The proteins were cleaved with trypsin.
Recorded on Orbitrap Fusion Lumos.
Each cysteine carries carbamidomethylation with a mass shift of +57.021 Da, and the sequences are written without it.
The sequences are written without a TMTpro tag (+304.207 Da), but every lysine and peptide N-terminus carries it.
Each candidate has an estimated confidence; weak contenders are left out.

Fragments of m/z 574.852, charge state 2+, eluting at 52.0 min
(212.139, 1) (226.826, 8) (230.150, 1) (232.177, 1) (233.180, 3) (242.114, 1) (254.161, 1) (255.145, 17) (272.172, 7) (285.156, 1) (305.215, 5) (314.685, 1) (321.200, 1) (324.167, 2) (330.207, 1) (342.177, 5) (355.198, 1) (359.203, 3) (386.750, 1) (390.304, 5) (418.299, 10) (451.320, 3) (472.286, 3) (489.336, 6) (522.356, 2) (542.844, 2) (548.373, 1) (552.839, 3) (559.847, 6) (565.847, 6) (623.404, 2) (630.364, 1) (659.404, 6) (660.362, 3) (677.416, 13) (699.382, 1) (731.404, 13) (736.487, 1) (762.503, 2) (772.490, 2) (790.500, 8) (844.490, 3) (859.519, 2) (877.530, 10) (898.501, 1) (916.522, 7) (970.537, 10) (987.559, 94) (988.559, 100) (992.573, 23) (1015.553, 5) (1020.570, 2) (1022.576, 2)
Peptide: IASTLSPR [99%]
Modified residues: only the fixed ones
Matched intensity: 30%
Bonds covered: 5 of 7
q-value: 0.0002
Measured neutral mass: 1147.689 Da
Order not shown by the fragments: S3-T4, P7-R8
Peak identities: [(254.161, "y2-H2O"), (255.145, "y2-NH3"), (272.172, "y2"), (305.215, "tag ion"), (342.177, "y3-NH3"), (359.203, "y3"), (390.304, "a1"), (418.299, "b1"), (472.286, "y4"), (489.336, "b2"), (548.373, "a3"), (565.847, "parent-H2O++"), (659.404, "b4-H2O"), (660.362, "y6"), (677.416, "b4"), (731.404, "y7"), (762.503, "a5"), (772.490, "b5-H2O"), (790.500, "b5"), (859.519, "b6-H2O"), (877.530, "b6")]